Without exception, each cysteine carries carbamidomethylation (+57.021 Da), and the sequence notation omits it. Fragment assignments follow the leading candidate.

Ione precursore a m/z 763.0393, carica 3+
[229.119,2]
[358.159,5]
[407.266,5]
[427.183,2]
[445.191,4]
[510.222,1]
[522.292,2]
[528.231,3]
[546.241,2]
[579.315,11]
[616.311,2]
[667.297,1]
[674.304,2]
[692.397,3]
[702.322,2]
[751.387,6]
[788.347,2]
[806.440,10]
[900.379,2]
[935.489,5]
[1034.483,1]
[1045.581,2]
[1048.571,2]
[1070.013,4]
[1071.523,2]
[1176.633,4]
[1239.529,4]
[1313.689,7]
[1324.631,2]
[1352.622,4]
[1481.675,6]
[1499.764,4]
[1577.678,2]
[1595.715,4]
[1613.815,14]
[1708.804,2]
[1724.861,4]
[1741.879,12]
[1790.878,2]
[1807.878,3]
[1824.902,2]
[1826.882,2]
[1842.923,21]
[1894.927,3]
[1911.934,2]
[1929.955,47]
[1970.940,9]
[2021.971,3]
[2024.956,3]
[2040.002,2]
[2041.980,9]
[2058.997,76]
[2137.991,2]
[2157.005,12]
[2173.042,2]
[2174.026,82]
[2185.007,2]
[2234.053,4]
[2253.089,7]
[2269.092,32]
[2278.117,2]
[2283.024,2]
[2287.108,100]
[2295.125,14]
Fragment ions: 407.266 y3 +FIK, 522.292 y4 +N(deam), 579.315 y5 +G, 692.397 y6 +I, 806.440 y7 +N, 935.489 y8 +E, 1048.571 y9 +L, 1176.633 y10 +Q, 1313.689 y11 +H, 1499.764 y12 +W, 1613.815 y13 +N, 1741.879 y14 +Q, 1842.923 y15 +T, 1929.955 y16 +S, 2058.997 y17 +E, 2174.026 y18 +N(deam), 229.119 b2 +IN(deam), 358.159 b3 +E, 445.191 b4 +S, 546.241 b5 +T, 674.304 b6 +Q, 788.347 b7 +N, 1239.529 b10 +WHQ, 1352.622 b11 +L, 1481.675 b12 +E, 1595.715 b13 +N, 1708.804 b14 +I, 1724.861 y14-NH3, 1824.902 y15-H2O, 1911.934 y16-H2O, 2041.980 y17-NH3, 2157.005 y18-NH3, 427.183 b4-H2O, 528.231 b5-H2O, 1324.631 a11, 2287.108 precursor
Rank 1: IN(deam)ESTQNWHQLENIGN(deam)FIK (probable)
Modified residues: deamidation on N2 and deamidation on N16
Formula: C101H151N27O34
Intensity explained: 80%
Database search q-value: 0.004
Precursor neutral mass: 2286.096 Da
Residues whose order the peaks leave open: F17-K19

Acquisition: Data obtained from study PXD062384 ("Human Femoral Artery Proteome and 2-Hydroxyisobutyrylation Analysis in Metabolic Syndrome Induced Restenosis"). The material is from Homo sapiens. Digested with trypsin. Which instrument? timsTOF Pro. Charge deconvolution was applied to those fragments whose charge was readable.